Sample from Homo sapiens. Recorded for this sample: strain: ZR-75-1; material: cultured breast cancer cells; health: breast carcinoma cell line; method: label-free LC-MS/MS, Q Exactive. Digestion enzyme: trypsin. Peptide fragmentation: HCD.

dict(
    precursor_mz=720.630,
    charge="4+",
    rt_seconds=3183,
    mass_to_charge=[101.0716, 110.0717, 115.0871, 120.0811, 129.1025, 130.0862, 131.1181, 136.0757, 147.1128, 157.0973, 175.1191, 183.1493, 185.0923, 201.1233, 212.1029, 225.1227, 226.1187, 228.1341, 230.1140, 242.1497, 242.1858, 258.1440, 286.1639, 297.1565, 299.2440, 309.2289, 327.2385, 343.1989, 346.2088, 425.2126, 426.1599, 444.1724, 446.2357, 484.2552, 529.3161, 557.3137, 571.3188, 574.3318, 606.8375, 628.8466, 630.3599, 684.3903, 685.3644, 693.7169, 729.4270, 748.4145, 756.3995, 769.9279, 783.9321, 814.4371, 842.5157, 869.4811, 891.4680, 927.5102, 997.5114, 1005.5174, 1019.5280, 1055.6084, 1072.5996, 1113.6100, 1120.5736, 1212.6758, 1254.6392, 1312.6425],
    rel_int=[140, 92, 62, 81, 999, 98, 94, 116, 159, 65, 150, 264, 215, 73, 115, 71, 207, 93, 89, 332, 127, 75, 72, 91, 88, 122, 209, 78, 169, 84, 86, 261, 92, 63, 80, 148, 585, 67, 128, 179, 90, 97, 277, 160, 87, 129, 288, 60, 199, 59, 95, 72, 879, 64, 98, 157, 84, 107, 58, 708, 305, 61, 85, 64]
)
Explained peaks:
147.1128	y1
346.2088	y3
571.3188	y5
286.1639	y5^2
685.3644	y6
756.3995	y7
869.4811	y8
1312.6425	y13
242.1858	b2
1055.6084	b10
684.3903	b13^2
748.4145	b14^2
783.9321	b15^2
1005.5174	b20^2
129.1025	y1-H2O
130.0862	y1-NH3
258.1440	y2-NH3
212.1029	internal ASA-H2O
230.1140	internal ASA
297.1565	internal QAP
425.2126	internal QQAP
444.1724	internal PSGSD
101.0716	imm. Q
Best hit: LKASAVESLRPSQQAPSGSDLANPQAQK with an M+1 precursor, 90%
Modified residues: none
Explained intensity: 42%
From protein: Envoplakin (EVPL, Q92817)
Residues whose order the peaks leave open: L1-K2, A3-R10, P11-Q13, P16-D20, P24-Q25, A26-Q27